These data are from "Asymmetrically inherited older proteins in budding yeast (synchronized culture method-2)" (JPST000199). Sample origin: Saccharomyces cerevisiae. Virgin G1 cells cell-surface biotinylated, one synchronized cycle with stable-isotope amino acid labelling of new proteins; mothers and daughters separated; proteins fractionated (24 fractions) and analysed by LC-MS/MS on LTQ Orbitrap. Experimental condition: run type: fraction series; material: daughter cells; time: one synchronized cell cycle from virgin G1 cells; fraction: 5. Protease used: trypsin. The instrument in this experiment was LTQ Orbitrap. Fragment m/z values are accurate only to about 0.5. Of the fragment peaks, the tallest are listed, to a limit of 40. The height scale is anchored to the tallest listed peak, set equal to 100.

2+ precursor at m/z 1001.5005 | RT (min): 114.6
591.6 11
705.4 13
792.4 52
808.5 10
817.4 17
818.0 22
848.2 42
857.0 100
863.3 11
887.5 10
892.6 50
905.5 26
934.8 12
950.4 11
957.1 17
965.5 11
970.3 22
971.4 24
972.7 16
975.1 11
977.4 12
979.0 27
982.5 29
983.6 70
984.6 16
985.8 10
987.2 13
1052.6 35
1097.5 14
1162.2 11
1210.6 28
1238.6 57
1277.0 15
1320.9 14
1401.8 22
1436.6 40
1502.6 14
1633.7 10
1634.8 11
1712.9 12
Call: FAAPLTYWFLSNSDLEK - high
Modified residues: none
Chemical formula: C96H136N20O27
Calculated monoisotopic mass: 2000.9884 Da
Cleavages seen: 10 of 16
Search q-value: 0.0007
Measured neutral mass: 2000.986 Da
Residues whose order the peaks leave open: F1-A2, N12-K17
Fragment matches:
591.6 11 unknown
705.4 13 y6+
792.4 52 y7+
808.5 10 y13++
817.4 17 unknown
818.0 22 unknown
848.2 42 y14-H2O++
857.0 100 y14++
863.3 11 unknown
887.5 10 y8-H2O+
892.6 50 y15++
905.5 26 y8+
934.8 12 unknown
950.4 11 b8+
957.1 17 unknown
965.5 11 unknown
970.3 22 unknown
971.4 24 unknown
972.7 16 unknown
975.1 11 unknown
977.4 12 unknown
979.0 27 unknown
982.5 29 unknown
983.6 70 unknown
984.6 16 unknown
985.8 10 unknown
987.2 13 unknown
1052.6 35 y9+
1097.5 14 b9+
1162.2 11 unknown
1210.6 28 b10+
1238.6 57 y10+
1277.0 15 unknown
1320.9 14 unknown
1401.8 22 y11+
1436.6 40 unknown
1502.6 14 y12+
1633.7 10 unknown
1634.8 11 unknown
1712.9 12 y14+